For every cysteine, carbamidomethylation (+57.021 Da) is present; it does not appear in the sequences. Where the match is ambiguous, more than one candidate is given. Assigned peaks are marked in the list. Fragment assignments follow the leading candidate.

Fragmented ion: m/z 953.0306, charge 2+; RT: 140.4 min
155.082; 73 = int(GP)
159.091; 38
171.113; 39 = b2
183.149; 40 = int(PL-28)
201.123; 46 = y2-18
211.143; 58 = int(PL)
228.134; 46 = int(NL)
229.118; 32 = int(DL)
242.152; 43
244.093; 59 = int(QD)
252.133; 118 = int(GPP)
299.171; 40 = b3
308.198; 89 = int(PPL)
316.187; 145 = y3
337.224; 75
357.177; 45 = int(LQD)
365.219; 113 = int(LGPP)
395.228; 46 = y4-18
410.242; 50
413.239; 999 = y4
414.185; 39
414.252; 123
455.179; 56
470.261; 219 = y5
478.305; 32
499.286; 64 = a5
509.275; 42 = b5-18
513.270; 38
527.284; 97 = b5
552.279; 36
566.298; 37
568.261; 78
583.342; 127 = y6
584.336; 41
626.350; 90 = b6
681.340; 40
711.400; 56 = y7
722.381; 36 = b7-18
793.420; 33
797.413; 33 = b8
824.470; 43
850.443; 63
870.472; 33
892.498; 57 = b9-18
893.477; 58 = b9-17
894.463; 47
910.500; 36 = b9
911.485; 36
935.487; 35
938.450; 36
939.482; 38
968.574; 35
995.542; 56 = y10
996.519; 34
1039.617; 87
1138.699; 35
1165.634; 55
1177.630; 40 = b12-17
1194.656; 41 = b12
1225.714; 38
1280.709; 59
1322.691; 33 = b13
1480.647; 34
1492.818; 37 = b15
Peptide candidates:
#1 GLQDLVNGLGNLQLGPPLS (0.90)
Mods: none; Molecular formula: C84H141N23O27; Monoisotopic mass: 1904.0367 Da; Intensity explained: 68%; Bond coverage: 11 of 18; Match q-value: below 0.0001; Protein: single-stranded DNA cytosine deaminase (Apobec3b, G3I2J2); Residues the ladder does not order: G1-L2, D4-L5, N7-G8, G10-L12, P17-S19

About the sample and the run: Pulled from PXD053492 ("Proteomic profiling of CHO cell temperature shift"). Species of origin: Cricetulus griseus. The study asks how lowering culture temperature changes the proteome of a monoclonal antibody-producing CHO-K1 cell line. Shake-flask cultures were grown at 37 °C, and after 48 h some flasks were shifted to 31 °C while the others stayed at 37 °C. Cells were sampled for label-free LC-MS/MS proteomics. Recorded for this sample: strain: CHO-K1 (monoclonal antibody producing); material: cells; medium: SFM-II; treatment: 37 °C (no shift). Digested with trypsin. Instrument: Orbitrap Eclipse (fragmentation by HCD).